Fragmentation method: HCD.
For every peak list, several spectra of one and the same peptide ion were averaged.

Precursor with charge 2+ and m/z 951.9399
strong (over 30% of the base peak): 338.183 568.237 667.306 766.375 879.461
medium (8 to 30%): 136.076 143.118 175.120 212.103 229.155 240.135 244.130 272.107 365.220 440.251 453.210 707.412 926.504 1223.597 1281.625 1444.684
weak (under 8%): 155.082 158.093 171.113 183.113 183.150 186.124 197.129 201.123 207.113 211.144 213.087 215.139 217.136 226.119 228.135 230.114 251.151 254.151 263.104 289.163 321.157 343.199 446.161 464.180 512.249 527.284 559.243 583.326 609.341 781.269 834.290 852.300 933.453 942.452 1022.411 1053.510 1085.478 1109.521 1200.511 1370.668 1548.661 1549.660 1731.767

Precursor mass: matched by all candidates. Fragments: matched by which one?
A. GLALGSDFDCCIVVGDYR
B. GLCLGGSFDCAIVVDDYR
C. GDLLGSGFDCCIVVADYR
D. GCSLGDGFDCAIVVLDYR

Answer: B
Matched b and y ions per candidate: 5 for A, 9 for B, 3 for C and 5 for D.

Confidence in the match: 0.99
Assigned peaks:
  136.076 imm Y
  143.118 a2
  158.093 y1-NH3
  171.113 b2
  175.120 y1
  228.135 internal LGG
  263.104 internal FD
  321.157 y2-NH3
  338.183 y2
  453.210 y3
  568.237 y4
  667.306 y5
  766.375 y6
  879.461 y7
  1053.510 y9